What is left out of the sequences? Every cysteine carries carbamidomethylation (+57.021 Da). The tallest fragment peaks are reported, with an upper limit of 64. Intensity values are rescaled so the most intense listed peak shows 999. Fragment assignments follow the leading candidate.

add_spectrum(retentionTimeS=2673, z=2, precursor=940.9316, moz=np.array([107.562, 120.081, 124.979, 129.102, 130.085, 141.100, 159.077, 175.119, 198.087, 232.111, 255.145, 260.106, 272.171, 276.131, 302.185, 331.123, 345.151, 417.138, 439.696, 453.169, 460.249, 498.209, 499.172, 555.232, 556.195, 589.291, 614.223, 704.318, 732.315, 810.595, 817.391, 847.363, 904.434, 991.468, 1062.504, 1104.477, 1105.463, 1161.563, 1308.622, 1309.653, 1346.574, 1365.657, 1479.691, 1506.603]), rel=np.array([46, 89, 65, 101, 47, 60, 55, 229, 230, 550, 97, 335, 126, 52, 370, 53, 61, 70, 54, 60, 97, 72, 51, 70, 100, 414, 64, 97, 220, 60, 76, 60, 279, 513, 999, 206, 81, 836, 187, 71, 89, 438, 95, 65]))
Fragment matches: 120.081: immonium F | 159.077: int(SA) | 175.119: y1 | 198.087: b3-H2O | 255.145: y2-NH3 | 272.171: y2 | 331.123: int(GSAD) | 460.249: y4 | 499.172: b6-NH3 | 556.195: b7-NH3 | 589.291: y5 | 704.318: y6 | 817.391: y7 | 904.434: y8 | 991.468: y9 | 1062.504: y10 | 1161.563: y11 | 1308.622: y12 | 1365.657: y13 | 1479.691: y14
Proposed sequence: AGSADNGFVASSIDESTPR
Chance of being right: 99%
Modifications: none
Formula: C77H121N23O32
Theoretical neutral mass: 1879.8548 Da
Share of listed intensity explained: 63%
Bond coverage: 13 of 18
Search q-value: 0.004
Taxon: Phaeodactylum tricornutum
Precursor neutral mass: 1879.849 Da
Order not fixed by the main ion series: A1-D5, S16-T17

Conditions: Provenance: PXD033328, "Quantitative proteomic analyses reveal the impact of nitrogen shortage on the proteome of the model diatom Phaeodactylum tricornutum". This one is from Phaeodactylum tricornutum. Sample details: strain: Pt1 CCMP2561; material: cells; time: 7 days. Enzymatic digestion was performed using trypsin. Spectra were acquired by HCD fragmentation; the instrument was Q Exactive HF.